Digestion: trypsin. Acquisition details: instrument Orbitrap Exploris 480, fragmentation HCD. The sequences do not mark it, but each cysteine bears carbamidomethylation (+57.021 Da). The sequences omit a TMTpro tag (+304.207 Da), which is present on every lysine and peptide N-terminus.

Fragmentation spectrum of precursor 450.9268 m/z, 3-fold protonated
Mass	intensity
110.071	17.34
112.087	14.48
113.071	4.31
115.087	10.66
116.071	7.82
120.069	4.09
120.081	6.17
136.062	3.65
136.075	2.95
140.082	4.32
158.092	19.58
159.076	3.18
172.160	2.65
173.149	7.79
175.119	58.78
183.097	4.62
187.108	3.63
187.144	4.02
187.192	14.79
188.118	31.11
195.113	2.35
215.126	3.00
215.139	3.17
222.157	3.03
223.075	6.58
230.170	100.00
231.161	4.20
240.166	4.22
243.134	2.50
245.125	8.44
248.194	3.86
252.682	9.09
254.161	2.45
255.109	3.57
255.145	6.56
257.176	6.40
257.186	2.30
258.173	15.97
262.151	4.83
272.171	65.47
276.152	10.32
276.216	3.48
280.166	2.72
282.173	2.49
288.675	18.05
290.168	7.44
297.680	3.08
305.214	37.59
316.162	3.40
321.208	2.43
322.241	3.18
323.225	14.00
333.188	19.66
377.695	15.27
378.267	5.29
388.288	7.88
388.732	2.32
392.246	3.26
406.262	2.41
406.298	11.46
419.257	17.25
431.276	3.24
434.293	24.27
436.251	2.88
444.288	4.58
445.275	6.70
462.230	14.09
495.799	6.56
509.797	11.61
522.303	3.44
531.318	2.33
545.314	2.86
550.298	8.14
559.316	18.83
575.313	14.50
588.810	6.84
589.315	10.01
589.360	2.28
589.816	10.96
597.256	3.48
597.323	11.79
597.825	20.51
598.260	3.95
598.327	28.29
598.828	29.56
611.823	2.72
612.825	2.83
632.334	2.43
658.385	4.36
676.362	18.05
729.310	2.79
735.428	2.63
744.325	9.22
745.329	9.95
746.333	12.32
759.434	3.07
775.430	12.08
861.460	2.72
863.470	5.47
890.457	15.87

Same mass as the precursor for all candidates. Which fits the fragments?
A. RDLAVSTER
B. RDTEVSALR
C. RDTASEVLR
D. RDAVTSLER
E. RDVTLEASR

Choice E (RDVTLEASR). Counting the matched b and y ions gives 5 for A, 5 for B, 5 for C, 5 for D and 14 for E.

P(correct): 99%
Peak labels: 112.087 (imm. R-NH3); 158.092 (y1-NH3); 175.119 (y1); 231.161 (b1^2); 245.125 (y2-NH3); 262.151 (y2); 288.675 (b2^2); 305.214 (tag ion); 316.162 (y3-NH3); 333.188 (y3); 388.732 (b4^2); 445.275 (b5^2); 462.230 (y4); 509.797 (b6^2); 545.314 (b7^2); 559.316 (b2-NH3); 575.313 (y5); 658.385 (b3-NH3); 676.362 (y6); 759.434 (b4-NH3); 775.430 (y7); 890.457 (y8)